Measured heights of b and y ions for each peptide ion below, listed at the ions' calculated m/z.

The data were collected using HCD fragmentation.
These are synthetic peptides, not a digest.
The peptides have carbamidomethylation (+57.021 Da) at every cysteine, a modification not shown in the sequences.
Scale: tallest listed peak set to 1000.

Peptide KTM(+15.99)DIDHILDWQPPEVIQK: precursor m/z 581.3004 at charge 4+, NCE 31
147.113,83(y1) 244.166,20(y4^2) 275.171,56(y2) 324.160,43(b8^3)
357.213,109(y6^2) 388.255,74(y3) 405.740,698(y7^2) 429.195,251(b7^2)
462.224,81(b11^3) 485.737,190(b8^2) 487.324,81(y4) 492.212,29(b4)
542.279,148(b9^2) 599.792,1000(b10^2) 605.296,22(b5) 616.366,80(y5)
683.343,23(b17^3) 692.832,283(b11^2) 713.419,551(y6) 720.323,62(b6)
756.861,164(b12^2) 810.472,877(y7) 857.382,116(b7) 970.466,57(b8)
1083.550,23(b9) 1198.577,47(b10)

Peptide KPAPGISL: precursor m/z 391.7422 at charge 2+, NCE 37
132.102,1000(y1) 219.134,707(y2) 226.155,194(b2) 297.192,405(b3)
394.245,16(b4) 451.266,577(b5) 486.292,17(y5) 564.350,361(b6)
651.382,82(b7)

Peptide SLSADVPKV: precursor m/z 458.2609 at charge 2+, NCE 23
118.086,23(y1) 201.123,359(b2) 246.181,18(y2) 288.155,56(b3)
343.234,204(y3) 358.203,40(y7^2) 399.721,8(b8^2) 414.745,23(y8^2)
442.302,37(y4) 474.219,15(b5) 557.329,103(y5) 573.288,20(b6)
628.366,110(y6) 715.398,1000(y7)

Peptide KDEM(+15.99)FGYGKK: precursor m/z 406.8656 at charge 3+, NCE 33
147.113,435(y1) 166.618,32(y3^2) 244.129,176(b2) 248.150,120(y4^2)
260.607,113(b4^2) 275.208,240(y2) 276.661,78(y5^2) 332.229,788(y3)
350.195,56(y6^2) 373.172,600(b3) 488.234,16(y8^2) 495.293,713(y4)
520.207,547(b4) 545.747,47(y9^2) 552.314,1000(y5) 667.276,56(b5)
699.382,316(y6) 724.297,58(b6) 846.418,31(y7)

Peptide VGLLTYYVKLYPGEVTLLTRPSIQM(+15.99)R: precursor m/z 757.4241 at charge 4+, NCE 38
157.097,367(b2) 175.119,496(y1) 270.181,1000(b3) 383.265,51(b4)
450.213,16(y3) 484.313,44(b5) 502.769,27(y8^2) 559.311,80(y9^2)
571.982,62(y15^3) 615.853,81(y10^2) 647.376,42(b6) 666.377,175(y11^2)
706.729,21(y18^3) 715.911,112(y12^2) 734.416,18(b13^2) 747.382,111(y6)
780.432,61(y13^2) 808.943,163(y14^2) 810.440,83(b7) 848.461,43(y21^3)
848.471,43(b15^2) 857.469,563(y15^2) 898.995,74(b16^2) 903.483,15(y7)
909.508,36(b8) 939.001,197(y16^2) 955.537,49(b17^2) 957.533,16(y24^3)
995.543,154(y17^2) 1037.603,110(b9) 1059.591,99(y18^2) 1109.125,41(y19^2)
1140.654,12(b20^2) 1150.687,100(b10) 1313.750,17(b11)

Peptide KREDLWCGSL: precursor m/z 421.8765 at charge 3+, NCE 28
132.102,1000(y1) 219.134,214(y2) 414.722,71(b6^2) 494.737,80(b7^2)
523.248,196(b8^2) 529.273,76(b4) 566.764,146(b9^2) 642.357,66(b5)
828.436,81(b6)

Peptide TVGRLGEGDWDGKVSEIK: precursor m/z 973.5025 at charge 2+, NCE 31
147.113,160(y1) 201.123,124(b2) 260.197,379(y2) 389.239,126(y3)
414.246,123(b4) 476.271,548(y4) 527.330,67(b5) 575.340,286(y5)
686.336,141(b13^2) 713.394,277(b7) 735.870,422(b14^2) 760.456,483(y7)
779.386,144(b15^2) 843.908,457(b16^2) 873.444,130(y16^2) 875.483,80(y8)
885.442,942(b9) 900.450,345(b17^2) 1061.563,279(y9) 1071.522,164(b10)
1186.549,1000(b11) 1233.611,87(y11) 1243.570,238(b12) 1371.665,314(b13)
1470.734,215(b14) 1686.808,93(b16)

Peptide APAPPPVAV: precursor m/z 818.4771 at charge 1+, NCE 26
169.097,15(b2) 189.123,2(y2) 240.134,6(b3) 337.187,46(b4)
385.245,26(y4) 434.240,32(b5) 482.297,190(y5) 531.293,5(b6)
579.350,1000(y6) 630.361,62(b7) 650.387,101(y7) 701.398,77(b8)
747.440,11(y8)

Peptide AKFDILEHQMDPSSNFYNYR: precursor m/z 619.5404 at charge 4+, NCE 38
175.119,403(y1) 200.139,284(b2) 338.182,198(y2) 347.208,68(b3)
452.225,810(y3) 462.235,116(b4) 477.756,30(b8^2) 541.785,115(b9^2)
575.319,92(b5) 615.289,1000(y4) 664.819,319(b11^2) 762.357,350(y5)
817.445,54(b7) 876.400,129(y6) 954.504,61(b8) 963.432,76(y7)
1213.603,32(b10) 1328.630,104(b11)